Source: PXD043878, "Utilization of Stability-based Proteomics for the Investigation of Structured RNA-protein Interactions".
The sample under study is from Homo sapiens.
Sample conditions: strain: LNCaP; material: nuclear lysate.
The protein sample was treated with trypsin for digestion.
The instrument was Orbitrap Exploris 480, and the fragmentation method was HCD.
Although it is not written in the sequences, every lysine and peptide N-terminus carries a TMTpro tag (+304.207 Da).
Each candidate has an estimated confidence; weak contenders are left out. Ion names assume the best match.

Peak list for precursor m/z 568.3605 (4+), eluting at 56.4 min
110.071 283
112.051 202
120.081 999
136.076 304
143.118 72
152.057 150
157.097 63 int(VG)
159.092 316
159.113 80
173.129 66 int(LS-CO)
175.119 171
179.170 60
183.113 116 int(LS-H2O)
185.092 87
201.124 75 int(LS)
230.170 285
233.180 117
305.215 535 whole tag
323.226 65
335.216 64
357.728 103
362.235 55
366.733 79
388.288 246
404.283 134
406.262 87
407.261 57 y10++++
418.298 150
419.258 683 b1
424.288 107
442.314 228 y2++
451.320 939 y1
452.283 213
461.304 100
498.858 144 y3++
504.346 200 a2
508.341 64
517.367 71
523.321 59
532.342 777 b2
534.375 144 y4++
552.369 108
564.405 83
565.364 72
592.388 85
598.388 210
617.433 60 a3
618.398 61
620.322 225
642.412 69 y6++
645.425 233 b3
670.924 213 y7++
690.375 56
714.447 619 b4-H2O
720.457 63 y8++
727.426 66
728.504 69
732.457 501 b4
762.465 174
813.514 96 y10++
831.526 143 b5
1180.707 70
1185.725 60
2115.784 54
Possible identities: {"NILSVVGTDALKK": 0.99}
Mods: only the fixed ones | Formula: C84[13C]21H183N19[15N]6O28 | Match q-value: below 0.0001 | Source protein: U4/U6 small nuclear ribonucleoprotein Prp4 (PRPF4, O43172) | Protein's organism: Homo sapiens | Residues whose order the peaks leave open: T8-D9